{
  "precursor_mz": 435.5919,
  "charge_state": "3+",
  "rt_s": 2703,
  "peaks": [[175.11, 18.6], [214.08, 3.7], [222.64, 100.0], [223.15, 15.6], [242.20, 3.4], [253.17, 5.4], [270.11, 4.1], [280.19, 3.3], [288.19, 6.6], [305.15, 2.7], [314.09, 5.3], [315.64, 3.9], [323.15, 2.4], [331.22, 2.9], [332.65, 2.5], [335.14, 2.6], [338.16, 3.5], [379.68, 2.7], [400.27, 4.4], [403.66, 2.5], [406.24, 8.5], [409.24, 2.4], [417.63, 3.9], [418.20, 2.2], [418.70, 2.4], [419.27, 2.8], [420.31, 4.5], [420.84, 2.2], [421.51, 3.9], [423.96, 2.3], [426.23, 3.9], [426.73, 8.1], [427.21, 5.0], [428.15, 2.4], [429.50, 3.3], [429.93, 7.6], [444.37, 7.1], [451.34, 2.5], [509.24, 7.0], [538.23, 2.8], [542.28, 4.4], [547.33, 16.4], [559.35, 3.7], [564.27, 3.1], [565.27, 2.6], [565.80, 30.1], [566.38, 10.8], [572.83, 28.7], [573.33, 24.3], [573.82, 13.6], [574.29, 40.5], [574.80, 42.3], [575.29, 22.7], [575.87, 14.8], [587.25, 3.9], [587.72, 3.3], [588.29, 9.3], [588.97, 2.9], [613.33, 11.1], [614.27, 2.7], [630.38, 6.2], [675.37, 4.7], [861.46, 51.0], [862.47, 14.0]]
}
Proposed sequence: [TMTpro]-EIQADIRR (confidence 99%)
PTMs: a TMTpro tag on the N-terminus
Chemical formula: C49[13C]7H98N16[15N]2O17
Theoretical neutral mass: 1303.7533 Da
Precursor mass error: +0.4 ppm
Explained intensity: 44%
Backbone bonds with an ion: 6 of 7
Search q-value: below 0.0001
Protein's organism: Streptomyces formicae
Fragment assignments: y1 +R = 175.11 | y2 +R = 331.22 | y3 +I = 444.37 | y3++ = 222.64 | y4 +D = 559.35 | y4++ = 280.19 | y5 +A = 630.38 | y5++ = 315.64 | y6++ +Q = 379.68 | b2 +[TMTpro]-EI = 547.33 | b3 +Q = 675.37 | b5 +AD = 861.46 | b7++ +IR = 565.80 | y5-NH3 = 613.33 | a1 = 406.24 | y5-NH3 isotope = 614.27 | b5 isotope = 862.47

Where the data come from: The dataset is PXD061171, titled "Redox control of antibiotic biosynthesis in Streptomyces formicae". The specimen is from Streptomyces formicae. Cleavage enzyme: trypsin. These are CID spectra acquired on Orbitrap Eclipse. Fragment m/z values are accurate only to about 0.5.